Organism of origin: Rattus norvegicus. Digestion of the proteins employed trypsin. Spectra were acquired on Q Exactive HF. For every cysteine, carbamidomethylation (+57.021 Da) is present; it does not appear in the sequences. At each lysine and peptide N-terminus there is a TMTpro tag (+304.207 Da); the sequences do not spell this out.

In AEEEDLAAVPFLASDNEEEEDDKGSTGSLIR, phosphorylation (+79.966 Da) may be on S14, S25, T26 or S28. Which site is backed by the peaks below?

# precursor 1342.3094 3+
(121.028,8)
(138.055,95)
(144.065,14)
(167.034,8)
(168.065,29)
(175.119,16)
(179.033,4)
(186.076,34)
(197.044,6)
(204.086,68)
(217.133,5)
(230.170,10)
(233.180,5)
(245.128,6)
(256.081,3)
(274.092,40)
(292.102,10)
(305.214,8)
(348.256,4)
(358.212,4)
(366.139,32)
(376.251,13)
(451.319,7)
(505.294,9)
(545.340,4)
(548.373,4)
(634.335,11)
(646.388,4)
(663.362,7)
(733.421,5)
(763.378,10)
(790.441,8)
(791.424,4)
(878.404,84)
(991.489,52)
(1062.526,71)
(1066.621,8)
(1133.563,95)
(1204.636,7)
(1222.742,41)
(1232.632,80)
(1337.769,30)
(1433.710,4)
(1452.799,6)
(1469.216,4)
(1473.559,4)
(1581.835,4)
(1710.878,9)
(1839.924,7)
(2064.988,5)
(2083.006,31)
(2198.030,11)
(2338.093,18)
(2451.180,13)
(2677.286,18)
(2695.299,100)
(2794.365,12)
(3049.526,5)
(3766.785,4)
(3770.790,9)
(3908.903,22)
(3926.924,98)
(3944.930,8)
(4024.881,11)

Ion(s) y9 at 1222.742, y10 at 1337.769 and y16 at 2083.006: match for S14, no match for S25. A fit to y9 at 1222.742, y10 at 1337.769 and y16 at 2083.006 is obtained with S14 and not with T26. Looking at y9 at 1222.742, y10 at 1337.769 and y16 at 2083.006, the match is with S14, not with S28. The peptide is AEEEDLAAVPFLAS(+79.97)DNEEEEDDKGSTGSLIR; the site is S14.

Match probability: 0.99
Fragment assignments:
mz,ion
2695.299,y22-98
1133.563,b8
878.404,b5
1232.632,b9
1062.526,b7
991.489,b6
1222.742,y9
2083.006,y16
1337.769,y10
2338.093,y19-98
175.119,y1
2451.180,y20-98
376.251,b1
2794.365,y23-98
2198.030,y17
634.335,b3
4024.881,parent
763.378,b4
505.294,b2
1710.878,y13
790.441,y8
305.214,cleaved tag
663.362,int. DDK
1839.924,y14
1204.636,a9
1452.799,y11
245.128,int. PF
2064.988,y16-18
3049.526,y26-98
217.133,int. PF-28
733.421,y7
1581.835,y12
545.340,y5
646.388,y6
358.212,y7-18(2+)
791.424,y12(2+)
348.256,a1